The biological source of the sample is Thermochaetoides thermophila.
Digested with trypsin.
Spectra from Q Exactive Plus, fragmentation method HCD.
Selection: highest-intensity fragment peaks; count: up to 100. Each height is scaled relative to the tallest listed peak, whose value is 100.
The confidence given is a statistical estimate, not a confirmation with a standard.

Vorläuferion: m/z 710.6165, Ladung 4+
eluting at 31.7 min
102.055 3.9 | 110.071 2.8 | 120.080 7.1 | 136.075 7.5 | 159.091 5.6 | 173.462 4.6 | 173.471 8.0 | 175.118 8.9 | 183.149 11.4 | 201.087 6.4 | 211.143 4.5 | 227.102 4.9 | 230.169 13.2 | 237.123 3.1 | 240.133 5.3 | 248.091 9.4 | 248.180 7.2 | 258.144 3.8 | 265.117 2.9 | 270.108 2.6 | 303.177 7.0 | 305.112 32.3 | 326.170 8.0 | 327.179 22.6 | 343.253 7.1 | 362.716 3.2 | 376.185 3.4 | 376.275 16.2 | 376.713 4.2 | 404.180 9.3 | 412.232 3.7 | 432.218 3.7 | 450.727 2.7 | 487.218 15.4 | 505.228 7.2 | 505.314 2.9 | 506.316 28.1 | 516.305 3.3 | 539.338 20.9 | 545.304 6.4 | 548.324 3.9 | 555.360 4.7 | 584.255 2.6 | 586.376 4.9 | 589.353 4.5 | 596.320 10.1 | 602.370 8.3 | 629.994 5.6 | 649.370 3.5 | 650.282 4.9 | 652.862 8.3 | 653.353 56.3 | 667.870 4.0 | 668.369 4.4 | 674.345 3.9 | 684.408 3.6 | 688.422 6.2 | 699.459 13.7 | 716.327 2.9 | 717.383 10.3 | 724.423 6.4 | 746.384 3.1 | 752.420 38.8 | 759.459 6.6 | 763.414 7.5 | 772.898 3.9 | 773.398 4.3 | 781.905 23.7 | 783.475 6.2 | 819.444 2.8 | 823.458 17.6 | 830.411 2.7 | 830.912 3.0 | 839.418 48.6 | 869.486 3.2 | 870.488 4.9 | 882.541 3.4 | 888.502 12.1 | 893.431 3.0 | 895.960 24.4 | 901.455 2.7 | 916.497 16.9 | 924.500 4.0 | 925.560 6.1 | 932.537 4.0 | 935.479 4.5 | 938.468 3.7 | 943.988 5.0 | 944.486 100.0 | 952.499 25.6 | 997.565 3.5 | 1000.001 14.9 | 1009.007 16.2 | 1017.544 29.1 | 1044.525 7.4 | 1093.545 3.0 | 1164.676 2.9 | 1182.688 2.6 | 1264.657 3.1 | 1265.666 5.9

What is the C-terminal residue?
Residue: arginine (R).

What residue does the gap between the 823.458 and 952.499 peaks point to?
Subtraction gives 129.041, which matches the residue mass of glutamate (E) (129.043).

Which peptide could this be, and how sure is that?
1) [+229.1629]-LYM[+15.9949]VAEPLDEELC[+57.0215]K[+229.1629]EIEAGR 99%

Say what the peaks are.
y14(2+) (944.486) | b3 (653.353) | y12(2+) (839.418) | b4 (752.420) | b2 (506.316) | b6 (952.499) | y13(2+) (895.960) | y11(2+) (781.905) | b5 (823.458) | y15(2+) (1009.007) | y15-H2O(2+) (1000.001) | intact tag (230.169) | b6-CH4SO (888.502) | int(PL-CO) (183.149) | y10(2+) (717.383) | y8(2+) (596.320) | y1 (175.118) | y9(2+) (652.862) | int(PLD) (326.170) | Y immonium (136.075) | y16(2+) (1044.525) | b1 (343.253) | y3 (303.177) | b5-CH4SO (759.459) | a4 (724.423) | y5 (545.304) | int(AE) (201.087) | b4-CH4SO (688.422) | y14(3+) (629.994) | int(EP) (227.102) | b3-CH4SO (589.353) | int(PL) (211.143) | y14-H2O(2+) (935.479) | y11-NH3(2+) (773.398) | a6 (924.500) | y6 (674.345) | y11-H2O(2+) (772.898) | E immonium (102.055) | y4 (432.218) | y7(2+) (516.305) | y12-NH3(2+) (830.912) | y12-H2O(2+) (830.411) | int(PLDEE) (584.255)

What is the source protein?
Elongation factor 2 (CTHT_0033570, G0S5T7, Chaetomium thermophilum), residues 588 to 607.

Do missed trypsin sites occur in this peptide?
The peptide has 1, after K14.